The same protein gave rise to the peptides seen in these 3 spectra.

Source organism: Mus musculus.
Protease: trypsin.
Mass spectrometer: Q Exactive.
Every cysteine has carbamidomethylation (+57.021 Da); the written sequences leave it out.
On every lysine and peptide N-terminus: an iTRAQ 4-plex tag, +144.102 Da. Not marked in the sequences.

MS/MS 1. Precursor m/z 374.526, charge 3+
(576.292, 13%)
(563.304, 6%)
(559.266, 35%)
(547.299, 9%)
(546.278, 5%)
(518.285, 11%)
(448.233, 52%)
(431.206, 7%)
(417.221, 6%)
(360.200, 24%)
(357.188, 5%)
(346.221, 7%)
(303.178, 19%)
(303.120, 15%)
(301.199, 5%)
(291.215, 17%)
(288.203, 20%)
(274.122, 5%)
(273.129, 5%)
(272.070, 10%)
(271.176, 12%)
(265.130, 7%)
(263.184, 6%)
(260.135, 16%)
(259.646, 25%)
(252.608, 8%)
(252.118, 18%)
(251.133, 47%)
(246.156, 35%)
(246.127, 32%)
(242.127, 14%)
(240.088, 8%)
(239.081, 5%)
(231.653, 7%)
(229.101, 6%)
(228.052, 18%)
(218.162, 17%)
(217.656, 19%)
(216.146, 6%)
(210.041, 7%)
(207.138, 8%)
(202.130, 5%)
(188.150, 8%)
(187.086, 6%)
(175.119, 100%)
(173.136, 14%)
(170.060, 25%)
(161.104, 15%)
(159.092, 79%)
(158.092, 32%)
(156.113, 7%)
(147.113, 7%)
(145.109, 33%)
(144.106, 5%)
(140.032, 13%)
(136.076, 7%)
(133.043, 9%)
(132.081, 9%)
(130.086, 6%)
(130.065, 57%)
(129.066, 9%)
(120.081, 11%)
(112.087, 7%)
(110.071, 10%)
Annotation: 175.119 -> y1 | 288.203 -> y2 | 448.233 -> y3 | 576.292 -> y4 | 246.156 -> b1 | 360.200 -> b2 | 546.278 -> b3 | 158.092 -> y1-NH3 | 271.176 -> y2-NH3 | 431.206 -> y3-NH3 | 559.266 -> y4-NH3 | 218.162 -> a1 | 518.285 -> a3 | 246.127 -> int. CL-CO | 274.122 -> int. CL | 112.087 -> imm R-NH3 | 133.043 -> imm C(cam) | 159.092 -> imm W | 145.109 -> intact tag
Candidates, best first: {"TNWQCLR": 0.99}

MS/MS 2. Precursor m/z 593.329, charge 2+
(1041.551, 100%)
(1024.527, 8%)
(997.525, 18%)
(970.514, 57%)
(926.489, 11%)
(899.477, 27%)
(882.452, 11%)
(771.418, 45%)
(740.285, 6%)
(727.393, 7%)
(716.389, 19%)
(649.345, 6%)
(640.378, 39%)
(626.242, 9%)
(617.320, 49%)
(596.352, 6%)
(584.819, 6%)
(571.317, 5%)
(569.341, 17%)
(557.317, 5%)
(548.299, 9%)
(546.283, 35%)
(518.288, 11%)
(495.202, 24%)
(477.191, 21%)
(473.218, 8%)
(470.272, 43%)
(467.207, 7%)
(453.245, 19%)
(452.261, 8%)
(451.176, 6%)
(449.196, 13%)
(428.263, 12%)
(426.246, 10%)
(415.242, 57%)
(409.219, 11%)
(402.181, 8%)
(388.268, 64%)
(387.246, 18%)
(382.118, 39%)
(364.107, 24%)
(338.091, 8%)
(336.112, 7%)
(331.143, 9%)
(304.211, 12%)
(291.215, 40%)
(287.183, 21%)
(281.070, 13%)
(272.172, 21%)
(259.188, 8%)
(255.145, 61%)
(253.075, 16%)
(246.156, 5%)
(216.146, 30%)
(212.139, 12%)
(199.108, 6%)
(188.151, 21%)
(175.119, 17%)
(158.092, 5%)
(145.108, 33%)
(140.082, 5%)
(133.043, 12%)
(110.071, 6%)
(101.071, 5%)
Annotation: 175.119 -> y1 | 272.172 -> y2 | 470.272 -> y4 | 569.341 -> y5 | 640.378 -> y6 | 771.418 -> y7 | 899.477 -> y8 | 970.514 -> y9 | 216.146 -> b1 | 287.183 -> b2 | 415.242 -> b3 | 546.283 -> b4 | 617.320 -> b5 | 716.389 -> b6 | 158.092 -> y1-NH3 | 255.145 -> y2-NH3 | 452.261 -> y4-H2O | 453.245 -> y4-NH3 | 882.452 -> y8-NH3 | 188.151 -> a1 | 259.188 -> a2 | 387.246 -> a3 | 518.288 -> a4 | 584.819 -> p-NH3^2 | 199.108 -> int. PT | 331.143 -> int. AQM | 402.181 -> int. AQMA | 101.071 -> imm Q | 145.108 -> intact tag
Candidates, best first: {"AAQMAVPTPR": 0.99}

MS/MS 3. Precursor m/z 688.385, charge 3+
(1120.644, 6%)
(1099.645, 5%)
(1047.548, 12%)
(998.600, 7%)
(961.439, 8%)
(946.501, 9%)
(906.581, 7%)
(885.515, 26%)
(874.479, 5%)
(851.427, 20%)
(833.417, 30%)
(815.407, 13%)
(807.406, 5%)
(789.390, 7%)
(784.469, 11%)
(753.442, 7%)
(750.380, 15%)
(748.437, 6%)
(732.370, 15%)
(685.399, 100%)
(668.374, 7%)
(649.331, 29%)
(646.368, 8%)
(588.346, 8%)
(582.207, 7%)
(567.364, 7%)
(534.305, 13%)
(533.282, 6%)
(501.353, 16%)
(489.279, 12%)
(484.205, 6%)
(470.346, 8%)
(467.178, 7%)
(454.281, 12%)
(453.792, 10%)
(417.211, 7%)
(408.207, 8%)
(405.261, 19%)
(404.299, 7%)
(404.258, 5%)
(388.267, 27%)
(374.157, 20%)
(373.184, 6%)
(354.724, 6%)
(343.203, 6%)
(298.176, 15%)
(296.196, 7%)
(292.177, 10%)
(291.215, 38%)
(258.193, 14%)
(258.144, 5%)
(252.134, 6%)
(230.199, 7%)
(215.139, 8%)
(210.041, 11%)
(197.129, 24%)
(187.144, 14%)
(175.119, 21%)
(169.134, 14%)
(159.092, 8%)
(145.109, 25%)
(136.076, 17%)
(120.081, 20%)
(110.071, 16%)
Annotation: 175.119 -> y1 | 489.279 -> y4 | 588.346 -> y5 | 685.399 -> y6 | 343.203 -> y6^2 | 784.469 -> y7 | 885.515 -> y8 | 998.600 -> y9 | 1099.645 -> y10 | 292.177 -> b1 | 405.261 -> b2 | 534.305 -> b3 | 649.331 -> b4 | 750.380 -> b5 | 851.427 -> b6 | 373.184 -> y3-NH3 | 668.374 -> y6-NH3 | 732.370 -> b5-H2O | 833.417 -> b6-H2O | 946.501 -> b7-H2O | 1047.548 -> b8-H2O | 169.134 -> int. VP-CO | 187.144 -> int. TL-CO | 197.129 -> int. VP | 215.139 -> int. TL | 296.196 -> int. VPV | 298.176 -> int. TVP | 120.081 -> imm F | 145.109 -> intact tag
Candidates, best first: {"FIEDTTLTITVPVVSQR": 0.99}

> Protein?
Sperm microtubule associated protein 2 (Spmap2, Q9JMB1).

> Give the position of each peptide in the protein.
TNWQCLR (128-134), FIEDTTLTITVPVVSQR (169-185), AAQMAVPTPR (250-259).

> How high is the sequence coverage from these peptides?
They account for 34 of the protein's 375 residues (9%).